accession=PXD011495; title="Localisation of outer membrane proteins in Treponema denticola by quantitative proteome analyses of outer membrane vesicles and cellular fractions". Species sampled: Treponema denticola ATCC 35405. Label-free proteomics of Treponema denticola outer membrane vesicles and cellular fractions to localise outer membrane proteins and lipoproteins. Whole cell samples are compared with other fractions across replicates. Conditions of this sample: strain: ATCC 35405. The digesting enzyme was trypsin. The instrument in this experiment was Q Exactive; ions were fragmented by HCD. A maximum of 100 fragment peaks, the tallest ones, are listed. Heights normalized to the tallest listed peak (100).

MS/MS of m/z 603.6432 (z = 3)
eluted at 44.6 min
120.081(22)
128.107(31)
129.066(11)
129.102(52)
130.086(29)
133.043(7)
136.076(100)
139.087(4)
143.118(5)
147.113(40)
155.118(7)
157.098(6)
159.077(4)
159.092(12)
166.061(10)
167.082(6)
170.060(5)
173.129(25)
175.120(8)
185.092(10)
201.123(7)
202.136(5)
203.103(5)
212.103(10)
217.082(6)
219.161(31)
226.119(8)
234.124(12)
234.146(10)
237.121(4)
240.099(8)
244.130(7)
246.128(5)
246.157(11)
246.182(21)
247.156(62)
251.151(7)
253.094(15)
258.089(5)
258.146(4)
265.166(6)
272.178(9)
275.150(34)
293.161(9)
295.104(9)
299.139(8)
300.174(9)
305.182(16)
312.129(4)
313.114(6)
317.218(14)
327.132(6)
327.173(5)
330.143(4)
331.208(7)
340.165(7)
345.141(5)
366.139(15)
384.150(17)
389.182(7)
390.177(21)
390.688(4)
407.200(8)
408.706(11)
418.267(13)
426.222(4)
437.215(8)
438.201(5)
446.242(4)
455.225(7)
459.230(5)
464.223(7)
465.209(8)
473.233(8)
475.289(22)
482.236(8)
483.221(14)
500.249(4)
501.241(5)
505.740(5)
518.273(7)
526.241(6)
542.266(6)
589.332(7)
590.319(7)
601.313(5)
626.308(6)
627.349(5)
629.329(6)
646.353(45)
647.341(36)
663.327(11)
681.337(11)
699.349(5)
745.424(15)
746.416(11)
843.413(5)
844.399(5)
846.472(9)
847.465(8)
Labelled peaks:
147.113 → y1+ +K
246.182 → y2+ +V
317.218 → y3+ +A
418.267 → y4+ +T
475.289 → y5+ +G
589.332 → y6+ +N
646.353 → y7+ +G
745.424 → y8+ +V
846.472 → y9+ +T
293.161 → b2+ +[+42.0106]-LH
699.349 → b5+ +DKY
482.236 → b7++ +YT
129.102 → y1-H2O+
130.086 → y1-NH3+
201.123 → y4-NH3++
629.329 → y7-NH3+
275.150 → b2-H2O+
390.177 → b3-H2O+
518.273 → b4-H2O+
681.337 → b5-H2O+
844.399 → b6-H2O+
128.107 → a1+
265.166 → a2+
258.146 → int(TVG)
330.143 → int(GNGT)
136.076 → Imm-Y
Interpretation: [+42.0106]-LHDKYYTTVGNGTAVK [75%]
Precursor neutral mass: 1807.908 Da